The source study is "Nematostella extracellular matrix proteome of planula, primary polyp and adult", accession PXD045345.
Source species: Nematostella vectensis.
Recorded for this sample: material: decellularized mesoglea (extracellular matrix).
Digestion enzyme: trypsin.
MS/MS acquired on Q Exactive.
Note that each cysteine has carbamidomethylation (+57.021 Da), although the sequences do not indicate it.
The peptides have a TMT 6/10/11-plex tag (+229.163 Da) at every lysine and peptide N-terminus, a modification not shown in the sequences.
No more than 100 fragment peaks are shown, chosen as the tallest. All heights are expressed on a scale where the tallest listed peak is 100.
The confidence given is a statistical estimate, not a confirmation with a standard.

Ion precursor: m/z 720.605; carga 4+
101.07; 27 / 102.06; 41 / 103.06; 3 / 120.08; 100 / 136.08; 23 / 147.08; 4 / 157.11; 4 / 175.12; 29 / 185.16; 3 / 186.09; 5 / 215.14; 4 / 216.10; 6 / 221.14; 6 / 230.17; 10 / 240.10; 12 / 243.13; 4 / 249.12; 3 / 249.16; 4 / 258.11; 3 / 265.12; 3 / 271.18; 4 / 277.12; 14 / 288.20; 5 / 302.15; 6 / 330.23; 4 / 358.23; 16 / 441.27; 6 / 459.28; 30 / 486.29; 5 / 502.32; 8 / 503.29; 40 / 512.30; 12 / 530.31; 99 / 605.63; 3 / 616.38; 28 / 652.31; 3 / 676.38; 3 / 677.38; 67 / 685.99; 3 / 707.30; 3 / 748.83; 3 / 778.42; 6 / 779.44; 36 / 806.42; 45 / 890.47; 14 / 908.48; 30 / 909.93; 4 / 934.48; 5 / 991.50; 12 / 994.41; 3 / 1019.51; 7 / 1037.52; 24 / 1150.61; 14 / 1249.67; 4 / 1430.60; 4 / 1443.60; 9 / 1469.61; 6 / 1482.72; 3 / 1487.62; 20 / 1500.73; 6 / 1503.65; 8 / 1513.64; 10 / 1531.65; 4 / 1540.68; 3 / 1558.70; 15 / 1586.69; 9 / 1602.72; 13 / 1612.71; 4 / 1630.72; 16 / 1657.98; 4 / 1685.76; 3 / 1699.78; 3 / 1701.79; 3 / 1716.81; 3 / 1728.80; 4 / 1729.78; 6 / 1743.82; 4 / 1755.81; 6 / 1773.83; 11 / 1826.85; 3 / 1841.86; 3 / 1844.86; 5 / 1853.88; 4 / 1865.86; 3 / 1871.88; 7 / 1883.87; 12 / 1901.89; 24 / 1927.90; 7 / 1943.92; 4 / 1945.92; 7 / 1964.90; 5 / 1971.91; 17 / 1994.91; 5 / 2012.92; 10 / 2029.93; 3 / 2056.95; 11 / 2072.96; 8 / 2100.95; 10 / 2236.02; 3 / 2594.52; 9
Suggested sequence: QTAFEQGAGSEGTVVLEEYLSQLR and a calcium ion in place of two protons (+37.947 Da), position not fixed by the fragments
Estimated confidence: 90%
Source protein: Septin-type G domain-containing protein (NEMVEDRAFT_v1g240575, A7RTI7); Measured neutral mass: 2878.391 Da
Matched peaks:
175.12 → y1 +R
288.20 → y2 +L
503.29 → y4 +SQ
616.38 → y5 +L
779.44 → y6 +Y
908.48 → y7 +E
1037.52 → y8 +E
1150.61 → y9 +L
1249.67 → y10 +V
1945.92 → y18
358.23 → b1 +Q
459.28 → b2 +T
530.31 → b3 +A
677.38 → b4 +F
806.42 → b5 +E
934.48 → b6 +Q
991.50 → b7 +G
1430.60 → b12
1531.65 → b13 +T
1630.72 → b14 +V
1729.78 → b15 +V
1971.91 → b17 +LE
2100.95 → b18 +E
157.11 → y1-H2O
271.18 → y2-NH3
890.47 → y7-H2O
1019.51 → y8-H2O
1743.82 → y15-NH3
1871.88 → y17-NH3
1927.90 → y18-H2O
2056.95 → y19-NH3
441.27 → b2-H2O
512.30 → b3-H2O
1513.64 → b13-H2O
1612.71 → b14-H2O
330.23 → a1
502.32 → a3
778.42 → a5
1503.65 → a13
1602.72 → a14
1701.79 → a15
1943.92 → a17
2072.96 → a18
186.09 → QG internal
215.14 → LE-CO internal
216.10 → SQ internal
240.10 → EQ-H2O internal
243.13 → LE internal
249.12 → FE-CO internal
258.11 → EQ internal
277.12 → FE internal
101.07 → Imm-Q
102.06 → Imm-E
120.08 → Imm-F
136.08 → Imm-Y
230.17 → tag ion